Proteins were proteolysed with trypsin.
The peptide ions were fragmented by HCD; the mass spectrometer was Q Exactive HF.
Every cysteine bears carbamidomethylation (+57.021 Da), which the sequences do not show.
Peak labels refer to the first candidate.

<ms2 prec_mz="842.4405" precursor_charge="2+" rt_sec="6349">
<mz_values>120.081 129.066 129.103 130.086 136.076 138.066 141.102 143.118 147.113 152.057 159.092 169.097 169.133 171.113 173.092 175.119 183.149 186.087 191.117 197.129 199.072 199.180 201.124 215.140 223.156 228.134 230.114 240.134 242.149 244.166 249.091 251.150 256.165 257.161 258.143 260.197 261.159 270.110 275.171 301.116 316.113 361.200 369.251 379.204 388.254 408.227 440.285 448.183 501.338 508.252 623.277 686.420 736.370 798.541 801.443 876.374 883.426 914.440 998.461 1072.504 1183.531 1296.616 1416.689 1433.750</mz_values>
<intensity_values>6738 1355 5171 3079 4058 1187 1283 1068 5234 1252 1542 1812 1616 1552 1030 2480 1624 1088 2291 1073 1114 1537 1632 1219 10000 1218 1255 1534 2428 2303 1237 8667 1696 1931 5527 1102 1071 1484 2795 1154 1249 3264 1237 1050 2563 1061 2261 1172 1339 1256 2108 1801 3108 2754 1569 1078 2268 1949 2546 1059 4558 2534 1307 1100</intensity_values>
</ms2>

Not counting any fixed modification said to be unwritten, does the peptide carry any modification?
No, there is none to report.

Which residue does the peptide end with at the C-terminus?
It is lysine (K).

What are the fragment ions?
y1 at 147.113, y2 at 275.171, y3 at 388.254, y4 at 501.338, y6 at 686.420, y7 at 801.443, y12 at 1433.750, b2 at 251.150, b3 at 379.204, b4 at 508.252, b5 at 623.277, b6 at 736.370, b7 at 883.426, b8 at 998.461, b10 at 1183.531, b11 at 1296.616, y1-H2O at 129.103, y1-NH3 at 130.086, y2-H2O at 257.161, y2-NH3 at 258.143, y12-NH3 at 1416.689, b3-H2O at 361.200, a2 at 223.156, int GQ at 186.087, int LQ at 242.149, int LF at 261.159, int DGQ at 301.116, int FDGQ at 448.183, imm(F) at 120.081

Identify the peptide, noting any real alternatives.
HLQEDLFDGQIIQK - very high

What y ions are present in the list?
y1, y2, y3, y4, y6, y7 and y12.

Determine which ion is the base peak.
That's a2 at m/z 223.156, in other words the first 2 residues (HL), charge 1+, minus CO.

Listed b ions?
b2, b3, b4, b5, b6, b7, b8, b10 and b11.